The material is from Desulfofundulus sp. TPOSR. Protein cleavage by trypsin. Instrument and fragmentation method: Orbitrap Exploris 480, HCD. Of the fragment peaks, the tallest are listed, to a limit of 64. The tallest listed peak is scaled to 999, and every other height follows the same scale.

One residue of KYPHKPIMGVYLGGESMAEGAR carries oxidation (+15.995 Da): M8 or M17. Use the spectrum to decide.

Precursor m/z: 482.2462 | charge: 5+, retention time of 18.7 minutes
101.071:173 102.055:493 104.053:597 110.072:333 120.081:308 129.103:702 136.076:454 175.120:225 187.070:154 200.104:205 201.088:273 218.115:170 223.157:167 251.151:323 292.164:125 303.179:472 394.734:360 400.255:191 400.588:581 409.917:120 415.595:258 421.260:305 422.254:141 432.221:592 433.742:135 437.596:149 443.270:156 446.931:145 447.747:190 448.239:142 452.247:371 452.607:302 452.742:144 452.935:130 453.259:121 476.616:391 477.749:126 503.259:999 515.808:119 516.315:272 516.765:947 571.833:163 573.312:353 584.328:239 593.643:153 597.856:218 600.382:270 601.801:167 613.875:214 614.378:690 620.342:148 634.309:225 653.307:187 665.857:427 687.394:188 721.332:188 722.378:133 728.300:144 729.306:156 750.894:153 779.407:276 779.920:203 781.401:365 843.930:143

Agreement with b10²⁺ at 584.328, b11²⁺ at 665.857 and b14²⁺ at 779.407 is found for M8 but not for M17. The modification resides on M8; written in full, KYPHKPIM[Oxidation]GVYLGGESMAEGAR.

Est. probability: 99%
What each peak is: 175.120 [y1], 303.179 [y3], 432.221 [y4], 503.259 [y5], 634.309 [y6], 721.332 [y7], 292.164 [b2], 251.151 [b6³⁺], 584.328 [b10²⁺], 665.857 [b11²⁺], 750.894 [b13²⁺], 779.407 [b14²⁺], 843.930 [b15²⁺], 102.055 [imm E], 104.053 [imm M], 110.072 [imm H], 136.076 [imm Y]